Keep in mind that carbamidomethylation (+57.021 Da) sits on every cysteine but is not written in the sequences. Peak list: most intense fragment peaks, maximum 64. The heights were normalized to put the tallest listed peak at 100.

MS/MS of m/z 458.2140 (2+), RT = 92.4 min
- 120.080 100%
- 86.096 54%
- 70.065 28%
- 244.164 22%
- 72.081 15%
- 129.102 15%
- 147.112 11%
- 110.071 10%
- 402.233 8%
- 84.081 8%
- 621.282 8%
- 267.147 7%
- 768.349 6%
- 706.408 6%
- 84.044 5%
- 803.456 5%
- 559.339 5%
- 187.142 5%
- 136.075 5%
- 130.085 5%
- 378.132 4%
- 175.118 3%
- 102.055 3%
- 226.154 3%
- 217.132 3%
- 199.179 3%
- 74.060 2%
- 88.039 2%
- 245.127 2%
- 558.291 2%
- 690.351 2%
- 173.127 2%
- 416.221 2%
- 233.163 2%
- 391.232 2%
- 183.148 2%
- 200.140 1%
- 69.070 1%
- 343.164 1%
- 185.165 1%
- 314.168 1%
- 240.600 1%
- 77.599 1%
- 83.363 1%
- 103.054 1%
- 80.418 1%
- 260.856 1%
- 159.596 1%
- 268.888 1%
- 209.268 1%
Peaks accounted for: {"y1": 147.112, "y2": 244.164, "y3": 391.232, "y5": 621.282, "y6": 768.349, "y1-H2O": 129.102, "y1-NH3": 130.085, "y2-H2O": 226.154, "a2": 267.147, "internal-FP-CO": 217.132, "internal-FP": 245.127, "imm. P": 70.065, "imm. K-NH3": 84.081, "imm. D": 88.039, "imm. F": 120.080}
ID: FFDDFPK [98%]
PTMs: none; Theoretical neutral mass: 914.4174 Da; Precursor mass error: -4.3 ppm; Share of listed intensity explained: 58%; Bonds covered: 5 of 6; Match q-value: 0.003; Residues the ladder does not order: none

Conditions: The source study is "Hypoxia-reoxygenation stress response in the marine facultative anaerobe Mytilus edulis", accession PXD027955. The sample derives from Mytilus edulis. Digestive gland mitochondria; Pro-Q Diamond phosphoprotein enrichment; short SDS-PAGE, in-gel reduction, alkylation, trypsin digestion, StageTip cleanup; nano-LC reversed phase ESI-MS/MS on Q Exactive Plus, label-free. Recorded for this sample: material: digestive gland mitochondria; extract: phosphoprotein enrichment; treatment: normoxic control. Peptides were produced with trypsin as the protease.